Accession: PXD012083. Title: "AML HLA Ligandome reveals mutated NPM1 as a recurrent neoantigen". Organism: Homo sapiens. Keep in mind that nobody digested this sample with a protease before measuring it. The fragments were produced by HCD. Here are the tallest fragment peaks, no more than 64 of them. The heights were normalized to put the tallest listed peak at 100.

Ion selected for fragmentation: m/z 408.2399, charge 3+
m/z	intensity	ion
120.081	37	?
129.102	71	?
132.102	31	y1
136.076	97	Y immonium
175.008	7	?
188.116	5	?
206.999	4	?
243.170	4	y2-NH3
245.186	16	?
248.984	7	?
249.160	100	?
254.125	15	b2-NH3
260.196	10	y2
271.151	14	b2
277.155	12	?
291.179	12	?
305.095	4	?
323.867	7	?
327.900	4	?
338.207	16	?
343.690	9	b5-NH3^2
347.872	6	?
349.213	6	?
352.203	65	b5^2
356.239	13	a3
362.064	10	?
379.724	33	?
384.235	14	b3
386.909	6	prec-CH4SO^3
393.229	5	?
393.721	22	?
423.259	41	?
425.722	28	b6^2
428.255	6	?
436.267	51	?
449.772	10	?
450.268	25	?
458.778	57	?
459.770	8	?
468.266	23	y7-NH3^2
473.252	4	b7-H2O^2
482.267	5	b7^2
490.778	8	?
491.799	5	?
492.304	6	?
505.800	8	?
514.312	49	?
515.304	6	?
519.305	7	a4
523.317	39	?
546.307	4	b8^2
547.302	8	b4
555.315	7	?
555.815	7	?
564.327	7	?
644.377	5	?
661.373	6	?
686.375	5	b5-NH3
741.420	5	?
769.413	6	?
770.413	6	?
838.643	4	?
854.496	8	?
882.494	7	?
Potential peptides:
#1 NRIYRM(ox)IKL: 99%
Modifications: oxidation on M6; Elemental formula: C54H95N17O13S; Calculated mass: 1221.7016 Da; Intensity explained: 32%; Bond coverage: 7 of 8